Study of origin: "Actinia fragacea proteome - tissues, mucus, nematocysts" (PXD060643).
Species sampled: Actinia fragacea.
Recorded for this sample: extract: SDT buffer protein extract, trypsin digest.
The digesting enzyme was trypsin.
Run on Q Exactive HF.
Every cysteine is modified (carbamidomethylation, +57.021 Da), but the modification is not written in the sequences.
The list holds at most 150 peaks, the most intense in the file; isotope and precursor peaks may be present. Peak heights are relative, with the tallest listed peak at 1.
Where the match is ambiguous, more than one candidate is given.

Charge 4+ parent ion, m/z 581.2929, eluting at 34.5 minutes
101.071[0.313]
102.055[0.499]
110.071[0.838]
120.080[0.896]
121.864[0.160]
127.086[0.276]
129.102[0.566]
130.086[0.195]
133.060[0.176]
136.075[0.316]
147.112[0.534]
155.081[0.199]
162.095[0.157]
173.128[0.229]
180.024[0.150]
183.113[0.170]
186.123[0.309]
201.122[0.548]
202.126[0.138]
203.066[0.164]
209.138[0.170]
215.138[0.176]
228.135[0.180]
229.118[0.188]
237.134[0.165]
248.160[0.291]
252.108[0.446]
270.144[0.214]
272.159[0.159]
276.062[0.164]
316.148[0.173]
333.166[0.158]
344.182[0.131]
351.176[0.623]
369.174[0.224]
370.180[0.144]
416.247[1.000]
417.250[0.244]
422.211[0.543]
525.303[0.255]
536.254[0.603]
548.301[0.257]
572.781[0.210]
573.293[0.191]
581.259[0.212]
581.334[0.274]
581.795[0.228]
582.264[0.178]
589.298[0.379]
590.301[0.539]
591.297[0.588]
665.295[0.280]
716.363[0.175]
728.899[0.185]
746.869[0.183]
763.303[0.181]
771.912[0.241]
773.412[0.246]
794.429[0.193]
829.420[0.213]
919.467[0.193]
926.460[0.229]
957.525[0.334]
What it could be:
* HNVANEDSFTLHTVNVQPATK (0.99)
PTMs: none | Share of listed intensity explained: 57% | Cleavages seen: 10 of 20 | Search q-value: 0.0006 | Neutral mass: 2321.142 Da | Residues whose order the peaks leave open: H1-N2, S8-H12, T13-Q17, P18-A19
Marked peaks:
101.071	immonium Q
102.055	immonium E
110.071	immonium H
120.080	immonium F
129.102	y1-H2O
130.086	y1-NH3
147.112	y1
173.128	int(TV-CO)
183.113	int(TV-H2O)
201.122	int(TV)
202.126	int(TV) isotope
203.066	int(DS)
215.138	int(TL)
248.160	y2
252.108	b2
270.144	int(PAT)
333.166	b3-H2O
351.176	b3
416.247	y4
417.250	y4 isotope
422.211	b4
536.254	b5
665.295	b6
763.303	b7-NH3
771.912	y14++
829.420	y15++
957.525	y9